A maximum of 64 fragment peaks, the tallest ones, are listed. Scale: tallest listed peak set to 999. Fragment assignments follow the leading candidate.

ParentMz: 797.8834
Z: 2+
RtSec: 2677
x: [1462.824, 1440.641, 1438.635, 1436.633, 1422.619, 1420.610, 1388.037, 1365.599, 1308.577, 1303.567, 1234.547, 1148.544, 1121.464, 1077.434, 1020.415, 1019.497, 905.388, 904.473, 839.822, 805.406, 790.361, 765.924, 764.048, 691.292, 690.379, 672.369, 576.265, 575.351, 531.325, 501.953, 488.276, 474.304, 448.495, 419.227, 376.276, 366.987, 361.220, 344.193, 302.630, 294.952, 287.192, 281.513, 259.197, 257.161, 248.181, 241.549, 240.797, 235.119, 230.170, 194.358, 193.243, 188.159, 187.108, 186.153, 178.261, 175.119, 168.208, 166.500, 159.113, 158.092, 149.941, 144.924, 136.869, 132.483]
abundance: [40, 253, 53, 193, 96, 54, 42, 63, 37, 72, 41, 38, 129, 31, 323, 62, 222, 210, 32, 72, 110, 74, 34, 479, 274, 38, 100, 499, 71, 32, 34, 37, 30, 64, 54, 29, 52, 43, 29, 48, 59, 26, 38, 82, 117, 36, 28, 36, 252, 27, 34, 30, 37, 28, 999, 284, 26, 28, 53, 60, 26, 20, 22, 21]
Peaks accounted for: y1-NH3+ at 158.092; internal SV-CO at 159.113; y1+ at 175.119; internal SV at 187.108; tag ion at 230.170; y2-NH3+ at 257.161; a1+ at 259.197; b1+ at 287.192; y3-NH3+ at 344.193; y3+ at 361.220; a2+ at 419.227; y4+ at 474.304; y5+ at 575.351; b3+ at 576.265; y6-H2O+ at 672.369; y6+ at 690.379; b4+ at 691.292; b5+ at 790.361; y7+ at 805.406; y8+ at 904.473; b6+ at 905.388; y9+ at 1019.497; b7+ at 1020.415; b8+ at 1121.464; y10+ at 1148.544; b9+ at 1234.547; b10-H2O+ at 1303.567; y11+ at 1308.577
Possible sequences:
1. [+229.1629]-GC[+57.0215]EDVDDTLSVR: very strong
Modified residues: a TMT 6/10/11-plex tag on the N-terminus and carbamidomethylation on C2 | Elemental formula: C61[13C]4H108N17[15N]O26S | Theoretical neutral mass: 1593.7507 Da | Precursor mass error: +0.9 ppm | Bonds covered: 10 of 11 | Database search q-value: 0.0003 | Protein's organism: Cricetulus griseus | Precursor neutral mass: 1593.752 Da | Order taken from the database: S10-V11

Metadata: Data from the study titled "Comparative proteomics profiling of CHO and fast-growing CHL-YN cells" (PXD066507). The sample material stems from Cricetulus griseus. Sample details: tmt channels: CHO-K1-IgG cells, CHL-YN-IgG cells, lung tissue (triplicates); fraction: 23. Enzyme: trypsin. Setup: Orbitrap Fusion Lumos, HCD.